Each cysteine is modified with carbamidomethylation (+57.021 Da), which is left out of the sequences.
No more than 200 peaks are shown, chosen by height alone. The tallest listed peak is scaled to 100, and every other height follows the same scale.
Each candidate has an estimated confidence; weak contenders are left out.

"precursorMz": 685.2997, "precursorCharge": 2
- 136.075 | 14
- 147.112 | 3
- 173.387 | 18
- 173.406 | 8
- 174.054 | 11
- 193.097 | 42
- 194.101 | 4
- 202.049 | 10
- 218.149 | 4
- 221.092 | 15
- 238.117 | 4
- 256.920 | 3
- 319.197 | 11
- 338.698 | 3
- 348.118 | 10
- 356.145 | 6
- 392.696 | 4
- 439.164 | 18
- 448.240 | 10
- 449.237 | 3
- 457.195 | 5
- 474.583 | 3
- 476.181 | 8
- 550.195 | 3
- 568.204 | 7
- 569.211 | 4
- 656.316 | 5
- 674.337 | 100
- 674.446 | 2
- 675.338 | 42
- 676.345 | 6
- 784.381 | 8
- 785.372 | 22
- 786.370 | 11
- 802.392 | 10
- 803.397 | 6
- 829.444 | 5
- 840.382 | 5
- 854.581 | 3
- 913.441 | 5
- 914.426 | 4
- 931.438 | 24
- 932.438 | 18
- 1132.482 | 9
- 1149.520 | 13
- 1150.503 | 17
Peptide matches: {"GYW(diox)EQPEETAK": "probable, 90%"}
Modifications: dioxidation on W3; Monoisotopic mass: 1368.5834 Da; Mass error: +1.1 ppm; Cleavages seen: 8 of 10; Protein match: Long-chain-fatty-acid--CoA ligase (FEAC_01680, A0A0D8FYC7); Protein positions: 370-380; Species: Ferrimicrobium acidiphilum; Precursor neutral mass: 1368.585 Da
Peak annotations:
Imm-Y 136.075
y1 147.112
a2 193.097
a2 13C 194.101
y2 218.149
b2 221.092
y3 319.197
W(diox)E internal 348.118
PEE internal 356.145
y7-H2O^2 392.696
b3 439.164
y4 448.240
PEET internal 457.195
W(diox)EQ internal 476.181
b4-H2O 550.195
b4 568.204
b4 13C 569.211
y6-H2O 656.316
y6 674.337
y6 13C 675.338
y6 13C2 676.345
y7-H2O 784.381
y7-NH3 785.372
y7-NH3 13C 786.370
y7 802.392
y7 13C 803.397
y8-H2O 913.441
y8-NH3 914.426
y8 931.438
y8 13C 932.438
y9-NH3 1132.482
y9 1149.520

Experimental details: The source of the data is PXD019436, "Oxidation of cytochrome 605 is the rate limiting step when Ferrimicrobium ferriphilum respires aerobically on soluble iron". Species of origin: Ferrimicrobium acidiphilum DSM 19497. Experimental condition: run type: fraction series; strain: DSM 19497; material: cells; fraction: basic reverse phase fraction 03. Proteolysis was carried out with trypsin. Measured on Orbitrap Fusion (HCD).